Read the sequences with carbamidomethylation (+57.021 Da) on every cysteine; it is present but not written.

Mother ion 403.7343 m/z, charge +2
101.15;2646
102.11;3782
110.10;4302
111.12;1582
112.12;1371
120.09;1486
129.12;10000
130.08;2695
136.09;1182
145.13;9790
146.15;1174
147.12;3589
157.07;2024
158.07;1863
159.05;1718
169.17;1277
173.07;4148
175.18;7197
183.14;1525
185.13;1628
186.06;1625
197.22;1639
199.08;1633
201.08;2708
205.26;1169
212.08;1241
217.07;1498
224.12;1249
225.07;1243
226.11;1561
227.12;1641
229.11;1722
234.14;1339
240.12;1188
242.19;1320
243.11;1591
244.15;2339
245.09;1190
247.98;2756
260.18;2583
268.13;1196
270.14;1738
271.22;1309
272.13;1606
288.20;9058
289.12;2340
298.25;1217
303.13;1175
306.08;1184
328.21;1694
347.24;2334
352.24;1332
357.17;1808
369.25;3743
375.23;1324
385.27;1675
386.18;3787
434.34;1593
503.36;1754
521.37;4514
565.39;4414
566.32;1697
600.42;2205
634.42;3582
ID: TALSSSLK
Confidence: 0.99
Modifications: none
Chemical formula: C34H63N9O13
Calculated mass: 805.4545 Da
Error: -0.6 ppm
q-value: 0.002
Protein: Lipoyl amidotransferase LIPT1, mitochondrial (Lipt1, Q8VCM4)
Residues: 187-194
Residues whose order the peaks leave open: T1-A2
Annotation:
101.15;2646 <none>
102.11;3782 <none>
110.10;4302 <none>
111.12;1582 <none>
112.12;1371 <none>
120.09;1486 <none>
129.12;10000 <y1-18>
130.08;2695 <none>
136.09;1182 <none>
145.13;9790 <a2>
146.15;1174 <none>
147.12;3589 <y1>
157.07;2024 <none>
158.07;1863 <none>
159.05;1718 <none>
169.17;1277 <none>
173.07;4148 <b2>
175.18;7197 <none>
183.14;1525 <none>
185.13;1628 <none>
186.06;1625 <none>
197.22;1639 <none>
199.08;1633 <none>
201.08;2708 <none>
205.26;1169 <none>
212.08;1241 <none>
217.07;1498 <none>
224.12;1249 <none>
225.07;1243 <none>
226.11;1561 <none>
227.12;1641 <none>
229.11;1722 <none>
234.14;1339 <none>
240.12;1188 <none>
242.19;1320 <y2-18>
243.11;1591 <none>
244.15;2339 <none>
245.09;1190 <none>
247.98;2756 <none>
260.18;2583 <y2>
268.13;1196 <b3-18>
270.14;1738 <none>
271.22;1309 <none>
272.13;1606 <none>
288.20;9058 <none>
289.12;2340 <none>
298.25;1217 <none>
303.13;1175 <none>
306.08;1184 <none>
328.21;1694 <none>
347.24;2334 <y3>
352.24;1332 <none>
357.17;1808 <none>
369.25;3743 <none>
375.23;1324 <none>
385.27;1675 <none>
386.18;3787 <none>
434.34;1593 <y4>
503.36;1754 <none>
521.37;4514 <y5>
565.39;4414 <none>
566.32;1697 <none>
600.42;2205 <none>
634.42;3582 <y6>

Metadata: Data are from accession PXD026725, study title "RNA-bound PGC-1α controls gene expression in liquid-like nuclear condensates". Material from Mus musculus was analysed. The peptides come from proteins digested with trypsin. MS2 resolution: low (0.5 m/z tolerance).